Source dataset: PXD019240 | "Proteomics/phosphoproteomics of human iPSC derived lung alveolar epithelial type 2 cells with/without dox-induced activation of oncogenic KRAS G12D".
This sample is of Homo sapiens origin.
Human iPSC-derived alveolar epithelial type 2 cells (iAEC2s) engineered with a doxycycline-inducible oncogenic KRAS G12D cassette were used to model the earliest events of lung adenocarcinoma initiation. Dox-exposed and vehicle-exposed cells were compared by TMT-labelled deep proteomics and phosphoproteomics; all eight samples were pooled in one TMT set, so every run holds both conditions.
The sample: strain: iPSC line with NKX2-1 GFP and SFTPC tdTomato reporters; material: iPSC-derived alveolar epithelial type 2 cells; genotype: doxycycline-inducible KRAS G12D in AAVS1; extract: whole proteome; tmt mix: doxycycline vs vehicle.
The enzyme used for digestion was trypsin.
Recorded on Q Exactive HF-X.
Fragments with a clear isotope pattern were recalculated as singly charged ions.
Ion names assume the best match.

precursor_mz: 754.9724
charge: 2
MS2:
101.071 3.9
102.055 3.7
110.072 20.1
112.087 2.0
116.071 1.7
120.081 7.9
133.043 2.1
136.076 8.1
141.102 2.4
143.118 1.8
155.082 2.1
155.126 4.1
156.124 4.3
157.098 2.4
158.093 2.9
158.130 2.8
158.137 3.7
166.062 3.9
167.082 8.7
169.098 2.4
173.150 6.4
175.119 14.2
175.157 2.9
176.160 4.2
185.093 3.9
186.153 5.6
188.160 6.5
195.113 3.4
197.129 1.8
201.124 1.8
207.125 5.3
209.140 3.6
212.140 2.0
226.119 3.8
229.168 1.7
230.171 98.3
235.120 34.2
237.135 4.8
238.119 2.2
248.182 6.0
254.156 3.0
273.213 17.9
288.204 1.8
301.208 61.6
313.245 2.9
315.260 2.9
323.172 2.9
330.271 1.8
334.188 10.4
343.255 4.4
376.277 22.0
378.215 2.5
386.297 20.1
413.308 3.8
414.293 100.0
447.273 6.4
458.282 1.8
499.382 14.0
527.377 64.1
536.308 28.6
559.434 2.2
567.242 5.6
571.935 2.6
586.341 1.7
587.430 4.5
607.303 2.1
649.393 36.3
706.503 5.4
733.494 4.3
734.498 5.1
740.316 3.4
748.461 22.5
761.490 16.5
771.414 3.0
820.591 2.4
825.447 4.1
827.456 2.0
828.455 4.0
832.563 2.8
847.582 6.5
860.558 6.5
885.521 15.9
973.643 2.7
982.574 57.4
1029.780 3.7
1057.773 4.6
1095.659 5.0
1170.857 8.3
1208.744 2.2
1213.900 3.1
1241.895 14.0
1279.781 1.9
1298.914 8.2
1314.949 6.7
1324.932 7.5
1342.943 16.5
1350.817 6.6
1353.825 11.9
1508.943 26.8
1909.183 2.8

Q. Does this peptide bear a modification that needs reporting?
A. Yes; a TMT 6/10/11-plex tag on the N-terminus, carbamidomethylation on C8 and a TMT 6/10/11-plex tag on K9.

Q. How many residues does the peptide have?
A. 9 residues long.

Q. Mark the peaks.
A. immonium H at 110.072 | immonium C(cam) at 133.043 | internal PH-28 at 207.125 | internal HV-28 at 209.140 | whole tag at 230.171 | internal PH at 235.120 | internal HV at 237.135 | a1 at 273.213 | b1 at 301.208 | internal PHV at 334.188 | y1 at 376.277 | a2 at 386.297 | b2 at 414.293 | internal LPHV at 447.273 | a3 at 499.382 | b3 at 527.377 | y2 at 536.308 | internal PHVLC(+57.02) at 607.303 | y3 at 649.393 | a5 at 733.494 | y4 at 748.461 | b5 at 761.490 | a6 at 832.563 | b6 at 860.558 | y5 at 885.521 | b7 at 973.643 | y6 at 982.574 | y7 at 1095.659 | y8 at 1208.744 | parent at 1508.943

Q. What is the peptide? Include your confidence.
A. (+229.16)-ALLPHVLC(+57.02)K(+229.16)
Reliability: very high